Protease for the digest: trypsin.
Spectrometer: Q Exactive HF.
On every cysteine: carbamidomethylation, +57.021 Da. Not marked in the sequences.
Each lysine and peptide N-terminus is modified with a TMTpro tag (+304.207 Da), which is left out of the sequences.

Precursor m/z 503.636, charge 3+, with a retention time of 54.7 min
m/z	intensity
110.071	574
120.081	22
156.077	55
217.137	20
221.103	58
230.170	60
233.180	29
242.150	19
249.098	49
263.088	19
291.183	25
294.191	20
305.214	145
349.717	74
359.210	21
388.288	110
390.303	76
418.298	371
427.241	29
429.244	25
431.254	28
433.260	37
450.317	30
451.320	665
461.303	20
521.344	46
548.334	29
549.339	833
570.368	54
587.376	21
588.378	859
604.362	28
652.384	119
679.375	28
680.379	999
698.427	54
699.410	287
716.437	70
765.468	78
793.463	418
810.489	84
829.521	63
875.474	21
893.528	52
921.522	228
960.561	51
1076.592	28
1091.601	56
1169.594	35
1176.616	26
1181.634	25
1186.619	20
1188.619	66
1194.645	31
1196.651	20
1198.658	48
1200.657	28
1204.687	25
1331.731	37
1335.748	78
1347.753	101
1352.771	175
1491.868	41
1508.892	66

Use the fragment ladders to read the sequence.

Taking the precursor at m/z 503.636 with its charge of 3+, we get a neutral mass of 1507.886 Da.

y series | from C-terminus | start H2O + H+ (19.018):
y1 451.320: +432.302 = K(+304.21)
y2 588.378: +137.058 = H
y3 716.437: +128.059 = Q
y4 829.521: +113.084 = L/I
y5 960.561: +131.040 = M
y6 1091.601: +131.040 = M
MH+ exceeds the last y ion by 417.29, corresponding to L/I with the terminal +304.21

b ions, from the N-terminus, starting at a proton (1.007):
b1 418.298: +417.291 = L/I with the terminal +304.21
b2 549.339: +131.041 = M
b3 680.379: +131.040 = M
b4 793.463: +113.084 = L/I
b5 921.522: +128.059 = Q
From the last b ion to the whole peptide (MH+ - H2O): 569.36 = tentatively H + K(+304.21), order unknown

Peptide: LMMLQHK | calculated mass: 1507.886 Da. The masses do not tell L from I, so that choice is not read from the ladders.

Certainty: almost certain
Assignments: 110.071 -> imm(H), 242.150 -> int. LQ, 263.088 -> int. MM, 305.214 -> cleaved tag, 390.303 -> a1, 418.298 -> b1, 451.320 -> y1, 521.344 -> a2, 549.339 -> b2, 570.368 -> y2-H2O, 588.378 -> y2, 652.384 -> a3, 680.379 -> b3, 698.427 -> y3-H2O, 699.410 -> y3-NH3, 716.437 -> y3, 765.468 -> a4, 793.463 -> b4, 829.521 -> y4, 893.528 -> a5, 921.522 -> b5, 960.561 -> y5, 1091.601 -> y6, 1508.892 -> parent